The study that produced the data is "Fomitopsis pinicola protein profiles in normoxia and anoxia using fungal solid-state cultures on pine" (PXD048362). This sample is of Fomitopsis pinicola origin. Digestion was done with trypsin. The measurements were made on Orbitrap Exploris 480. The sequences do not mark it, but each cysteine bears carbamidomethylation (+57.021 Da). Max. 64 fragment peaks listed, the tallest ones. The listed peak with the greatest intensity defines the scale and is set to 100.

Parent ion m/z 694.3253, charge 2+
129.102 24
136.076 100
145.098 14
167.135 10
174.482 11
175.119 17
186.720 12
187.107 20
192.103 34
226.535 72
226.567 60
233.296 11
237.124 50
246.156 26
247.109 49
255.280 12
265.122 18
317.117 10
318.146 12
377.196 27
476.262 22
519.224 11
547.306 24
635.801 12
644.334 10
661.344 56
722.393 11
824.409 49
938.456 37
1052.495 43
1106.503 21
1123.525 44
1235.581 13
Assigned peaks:
- y1+, 175.119
- y2+, 246.156
- y3+, 377.196
- y4+, 476.262
- y5+, 547.306
- y6+, 661.344
- y7+, 824.409
- y8+, 938.456
- y9+, 1052.495
- y10+, 1123.525
- b2+, 265.122
- y10-NH3+, 1106.503
- b2-H2O+, 247.109
- b3-H2O+, 318.146
- a2+, 237.124
- imm(Y), 136.076
Hits:
- YTANNYNAVMAR - secure, 99%
Chemical formula: C59H90N18O19S | Protein: Succinyl-CoA:3-ketoacid-coenzyme A transferase (FOMPIDRAFT_158854, S8EPL1) | Residues: 231-242 | Precursor neutral mass: 1386.636 Da | Stretches of unproven order: Y1-T2